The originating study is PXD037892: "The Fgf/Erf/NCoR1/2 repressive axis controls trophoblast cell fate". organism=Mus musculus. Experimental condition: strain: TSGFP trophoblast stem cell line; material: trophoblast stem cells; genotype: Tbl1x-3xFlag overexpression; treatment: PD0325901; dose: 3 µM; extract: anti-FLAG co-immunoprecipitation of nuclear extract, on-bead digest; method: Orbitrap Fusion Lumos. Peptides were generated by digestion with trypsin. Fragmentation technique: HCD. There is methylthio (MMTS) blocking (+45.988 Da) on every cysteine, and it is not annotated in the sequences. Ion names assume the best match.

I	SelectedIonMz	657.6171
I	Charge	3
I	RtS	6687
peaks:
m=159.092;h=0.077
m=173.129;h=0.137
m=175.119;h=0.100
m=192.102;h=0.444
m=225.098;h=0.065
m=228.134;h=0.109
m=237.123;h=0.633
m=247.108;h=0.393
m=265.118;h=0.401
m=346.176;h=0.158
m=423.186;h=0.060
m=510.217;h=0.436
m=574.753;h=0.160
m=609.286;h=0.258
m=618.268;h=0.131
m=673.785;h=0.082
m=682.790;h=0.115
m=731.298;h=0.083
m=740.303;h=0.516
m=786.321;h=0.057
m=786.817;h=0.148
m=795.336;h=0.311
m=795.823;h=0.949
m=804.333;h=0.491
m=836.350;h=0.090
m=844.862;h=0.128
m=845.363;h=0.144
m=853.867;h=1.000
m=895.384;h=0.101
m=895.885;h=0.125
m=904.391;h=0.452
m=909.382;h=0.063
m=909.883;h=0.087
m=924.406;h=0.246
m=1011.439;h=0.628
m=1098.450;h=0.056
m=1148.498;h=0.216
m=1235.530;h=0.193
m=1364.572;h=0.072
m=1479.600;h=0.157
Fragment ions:
159.092: W immonium
175.119: y1
225.098: int. SH
228.134: int. VQ
237.123: a2
247.108: b2-18
265.118: b2
346.176: b3-18
423.186: y3
510.217: y4
574.753: y9(2+)
609.286: y5
618.268: y10(2+)
673.785: y11-18(2+)
682.790: y11(2+)
731.298: y12-18(2+)
740.303: y12(2+)
795.823: y13-17(2+)
804.333: y13(2+)
844.862: y14-18(2+)
845.363: y14-18(2+) isotope
853.867: y14(2+)
895.384: y15-18(2+)
895.885: y15-17(2+)
904.391: y15(2+)
924.406: y7
1011.439: y8
1148.498: y9
1235.530: y10
1364.572: y11
1479.600: y12
Putative peptide: YTVQDESHSEWVSCVR
Estimated probability: 99%
Alternative assignments: none
Mods: only the fixed ones | Cleavages seen: 13 of 15 | From protein: Small ribosomal subunit protein RACK1 (Rack1, P68040) | Taxon: Mus musculus | Stretches of unproven order: E10-W11, C14-V15